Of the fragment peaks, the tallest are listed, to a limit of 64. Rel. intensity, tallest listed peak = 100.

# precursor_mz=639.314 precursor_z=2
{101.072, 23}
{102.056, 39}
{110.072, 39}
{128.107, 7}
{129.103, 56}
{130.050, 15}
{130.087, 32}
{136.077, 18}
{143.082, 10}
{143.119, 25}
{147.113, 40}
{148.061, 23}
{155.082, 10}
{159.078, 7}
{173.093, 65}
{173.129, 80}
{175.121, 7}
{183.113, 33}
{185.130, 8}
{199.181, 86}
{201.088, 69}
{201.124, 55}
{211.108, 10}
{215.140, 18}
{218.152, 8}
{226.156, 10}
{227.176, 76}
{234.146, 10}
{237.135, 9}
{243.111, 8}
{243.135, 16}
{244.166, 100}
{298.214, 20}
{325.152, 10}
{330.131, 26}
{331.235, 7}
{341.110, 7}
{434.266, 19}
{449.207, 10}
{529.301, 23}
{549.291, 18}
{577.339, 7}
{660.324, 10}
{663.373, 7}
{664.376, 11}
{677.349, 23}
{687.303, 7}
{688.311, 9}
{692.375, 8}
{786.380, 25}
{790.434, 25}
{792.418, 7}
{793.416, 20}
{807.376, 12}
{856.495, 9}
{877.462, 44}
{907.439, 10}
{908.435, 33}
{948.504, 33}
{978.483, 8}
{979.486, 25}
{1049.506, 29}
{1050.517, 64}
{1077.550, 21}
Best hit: AEEASLQDSLSK, confident
Chemical formula: C52H88N14O23
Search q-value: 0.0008
Order taken from the database: A1-E2, S9-L10
Fragment ions:
{101.072, 23} "immonium Q"
{102.056, 39} "immonium E"
{110.072, 39} "n/a"
{128.107, 7} "n/a"
{129.103, 56} "y1-18"
{130.050, 15} "n/a"
{130.087, 32} "y1-17"
{136.077, 18} "n/a"
{143.082, 10} "n/a"
{143.119, 25} "n/a"
{147.113, 40} "y1"
{148.061, 23} "n/a"
{155.082, 10} "n/a"
{159.078, 7} "n/a"
{173.093, 65} "a2"
{173.129, 80} "n/a"
{175.121, 7} "n/a"
{183.113, 33} "n/a"
{185.130, 8} "n/a"
{199.181, 86} "n/a"
{201.088, 69} "b2"
{201.124, 55} "n/a"
{211.108, 10} "n/a"
{215.140, 18} "n/a"
{218.152, 8} "n/a"
{226.156, 10} "n/a"
{227.176, 76} "n/a"
{234.146, 10} "y2"
{237.135, 9} "n/a"
{243.111, 8} "n/a"
{243.135, 16} "n/a"
{244.166, 100} "n/a"
{298.214, 20} "n/a"
{325.152, 10} "n/a"
{330.131, 26} "b3"
{331.235, 7} "n/a"
{341.110, 7} "n/a"
{434.266, 19} "y4"
{449.207, 10} "n/a"
{529.301, 23} "n/a"
{549.291, 18} "y5"
{577.339, 7} "n/a"
{660.324, 10} "y6-17"
{663.373, 7} "n/a"
{664.376, 11} "n/a"
{677.349, 23} "y6"
{687.303, 7} "n/a"
{688.311, 9} "n/a"
{692.375, 8} "n/a"
{786.380, 25} "n/a"
{790.434, 25} "y7"
{792.418, 7} "n/a"
{793.416, 20} "n/a"
{807.376, 12} "n/a"
{856.495, 9} "n/a"
{877.462, 44} "y8"
{907.439, 10} "n/a"
{908.435, 33} "n/a"
{948.504, 33} "y9"
{978.483, 8} "n/a"
{979.486, 25} "n/a"
{1049.506, 29} "n/a"
{1050.517, 64} "n/a"
{1077.550, 21} "y10"

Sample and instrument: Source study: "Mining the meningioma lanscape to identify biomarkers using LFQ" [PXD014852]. The biological source of the sample is Homo sapiens. Recorded for this sample: material: brain tumor tissue; clinical group: meningioma. Digestion of the proteins employed trypsin. Instrument = Q Exactive; fragmentation = HCD.